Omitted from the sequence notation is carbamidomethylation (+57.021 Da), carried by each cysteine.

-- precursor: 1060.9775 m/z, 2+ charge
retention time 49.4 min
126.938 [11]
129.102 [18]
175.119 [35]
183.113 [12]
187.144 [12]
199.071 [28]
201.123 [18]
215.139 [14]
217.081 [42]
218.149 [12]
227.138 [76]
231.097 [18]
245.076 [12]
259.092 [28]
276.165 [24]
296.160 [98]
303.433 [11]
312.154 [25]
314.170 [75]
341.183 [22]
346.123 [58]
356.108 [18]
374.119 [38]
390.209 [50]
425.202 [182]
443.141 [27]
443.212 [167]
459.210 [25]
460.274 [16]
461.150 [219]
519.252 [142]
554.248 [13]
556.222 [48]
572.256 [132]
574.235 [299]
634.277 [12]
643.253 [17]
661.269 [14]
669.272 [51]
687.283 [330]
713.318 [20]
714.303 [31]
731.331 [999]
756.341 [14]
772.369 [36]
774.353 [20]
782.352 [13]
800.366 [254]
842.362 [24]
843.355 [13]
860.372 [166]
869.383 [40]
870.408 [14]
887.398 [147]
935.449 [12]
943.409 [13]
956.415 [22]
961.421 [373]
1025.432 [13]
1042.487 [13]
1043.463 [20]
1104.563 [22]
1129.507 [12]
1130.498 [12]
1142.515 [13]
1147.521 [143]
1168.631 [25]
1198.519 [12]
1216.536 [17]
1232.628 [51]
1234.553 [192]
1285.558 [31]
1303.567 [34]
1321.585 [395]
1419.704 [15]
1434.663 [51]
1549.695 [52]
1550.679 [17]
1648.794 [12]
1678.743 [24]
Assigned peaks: 175.119 y1 +R, 276.165 y2 +T, 390.209 y3 +N, 519.252 y4 +E, 634.277 y5 +D, 731.331 y6 +P, 860.372 y7 +E, 961.421 y8 +T, 1147.521 y10 +SV, 1234.553 y11 +S, 1321.585 y12 +S, 1434.663 y13 +I, 1549.695 y14 +D, 1678.743 y15 +E, 227.138 b2 +[Acetyl]-AL, 314.170 b3 +S, 443.212 b4 +E, 572.256 b5 +E, 687.283 b6 +D, 800.366 b7 +I, 887.398 b8 +S, 713.318 y6-H2O, 714.303 y6-NH3, 842.362 y7-H2O, 943.409 y8-H2O, 1042.487 y9-H2O, 1129.507 y10-H2O, 1130.498 y10-NH3, 1216.536 y11-H2O, 1303.567 y12-H2O, 296.160 b3-H2O, 425.202 b4-H2O, 554.248 b5-H2O, 669.272 b6-H2O, 782.352 b7-H2O, 869.383 b8-H2O, 956.415 b9-H2O, 1142.515 b11-H2O, 772.369 a7, 183.113 int LS-H2O, 199.071 int SE-H2O, 201.123 int LS, 217.081 int SE, 231.097 int TE, 245.076 int ED, 259.092 int EE, 346.123 int SEE, 356.108 int EED-H2O, 374.119 int EED, 459.210 int LSEE, 461.150 int SEED
Ranked matches:
- [Acetyl]-ALSEEDISSSVTEPDENTR 0.99
Molecular formula: C85H137N23O40
Theoretical neutral mass: 2119.9393 Da
Precursor mass error: +0.5 ppm
Bonds covered: 16 of 18
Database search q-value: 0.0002
Neutral mass: 2119.940 Da
Order not shown by the fragments: A1-L2, S10-V11

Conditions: The digesting enzyme was trypsin. Fragmentation was carried out by HCD.